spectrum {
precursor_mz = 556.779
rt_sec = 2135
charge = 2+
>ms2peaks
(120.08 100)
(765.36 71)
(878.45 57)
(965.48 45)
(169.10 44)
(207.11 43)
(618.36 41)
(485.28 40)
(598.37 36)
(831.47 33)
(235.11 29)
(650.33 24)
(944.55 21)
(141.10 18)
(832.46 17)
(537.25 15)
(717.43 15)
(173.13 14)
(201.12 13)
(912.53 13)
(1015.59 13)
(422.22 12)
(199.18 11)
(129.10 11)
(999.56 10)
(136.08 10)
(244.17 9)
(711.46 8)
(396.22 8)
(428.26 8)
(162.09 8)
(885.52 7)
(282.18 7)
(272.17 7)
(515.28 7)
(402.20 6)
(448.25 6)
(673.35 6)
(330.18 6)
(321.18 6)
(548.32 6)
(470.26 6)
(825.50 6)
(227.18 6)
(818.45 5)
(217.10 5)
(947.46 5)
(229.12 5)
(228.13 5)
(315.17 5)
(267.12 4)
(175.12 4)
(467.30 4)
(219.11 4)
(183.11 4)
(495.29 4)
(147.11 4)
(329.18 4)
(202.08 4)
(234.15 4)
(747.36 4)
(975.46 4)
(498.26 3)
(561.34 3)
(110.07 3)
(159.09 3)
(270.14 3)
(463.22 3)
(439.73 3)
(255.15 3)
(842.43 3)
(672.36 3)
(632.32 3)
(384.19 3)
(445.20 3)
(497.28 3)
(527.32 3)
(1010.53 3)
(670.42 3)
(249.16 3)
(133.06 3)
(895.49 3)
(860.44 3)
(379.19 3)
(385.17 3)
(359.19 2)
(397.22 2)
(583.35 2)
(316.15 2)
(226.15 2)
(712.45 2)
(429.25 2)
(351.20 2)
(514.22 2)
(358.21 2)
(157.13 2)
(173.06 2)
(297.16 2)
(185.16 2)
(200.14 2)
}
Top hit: FSIDLDTSSK, 99%
Chemical formula: C48H77N11O19
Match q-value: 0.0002
Residues whose order the peaks leave open: none
Fragment ions:
  120.08 F immonium
  129.10 y1-H2O
  147.11 y1
  207.11 a2
  217.10 b2-H2O
  229.12 internal ID
  234.15 y2
  235.11 b2
  316.15 internal SID
  321.18 y3
  330.18 b3-H2O
  422.22 y4
  439.73 y8++
  463.22 b4
  537.25 y5
  632.32 y6-H2O
  650.33 y6
  765.36 y7
  860.44 y8-H2O
  878.45 y8
  947.46 y9-H2O
  965.48 y9
Looks chimeric with: LSSNLLGGVPR [z=2] - y1 175.12, b2 201.12, y2 272.17, b4 402.20, y5 485.28, b5 515.28, y6 598.37, y8 825.50, y9 912.53, y10 999.56

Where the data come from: The sample analysed here came from Scophthalmus maximus. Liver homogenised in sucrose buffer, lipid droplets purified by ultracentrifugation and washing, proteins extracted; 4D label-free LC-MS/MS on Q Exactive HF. Experimental condition: material: liver lipid droplets; time: 48 hours post-injection; treatment: PBS injection (control). Proteins were subjected to digestion with trypsin. These are HCD spectra acquired on Q Exactive HF.